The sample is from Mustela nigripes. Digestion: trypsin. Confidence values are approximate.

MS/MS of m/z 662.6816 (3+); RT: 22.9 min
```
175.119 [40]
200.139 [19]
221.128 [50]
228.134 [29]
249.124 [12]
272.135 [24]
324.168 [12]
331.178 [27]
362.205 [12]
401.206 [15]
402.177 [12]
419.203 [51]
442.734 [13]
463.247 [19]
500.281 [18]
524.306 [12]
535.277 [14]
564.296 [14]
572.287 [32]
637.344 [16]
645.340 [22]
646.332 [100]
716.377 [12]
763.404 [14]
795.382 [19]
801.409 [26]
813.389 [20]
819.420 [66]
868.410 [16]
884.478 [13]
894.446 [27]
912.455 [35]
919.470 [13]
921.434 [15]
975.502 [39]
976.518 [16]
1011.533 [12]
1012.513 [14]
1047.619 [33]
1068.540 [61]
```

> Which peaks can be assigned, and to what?
362.205 = y3 +SQK; 463.247 = y4 +T; 564.296 = y5 +T; 331.178 = y6(2+) +P; 819.420 = y8 +GT; 975.502 = y10 +GV; 249.124 = b2 +TF; 572.287 = b5 +SVH; 813.389 = b8 +PGS; 912.455 = b9 +V; 1011.533 = b10 +V; 1068.540 = b11 +G; 801.409 = y8-H2O; 401.206 = y8-H2O(2+); 795.382 = b8-H2O; 894.446 = b9-H2O; 221.128 = a2; 324.168 = internal SVH

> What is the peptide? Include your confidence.
TFSVHPGSVVGVGTPTTSQK
Assignment confidence: 0.99

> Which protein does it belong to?
IQ domain-containing protein N (IQCN, A0A8U0S9D6, Mustela putorius), residues 3669 to 3688.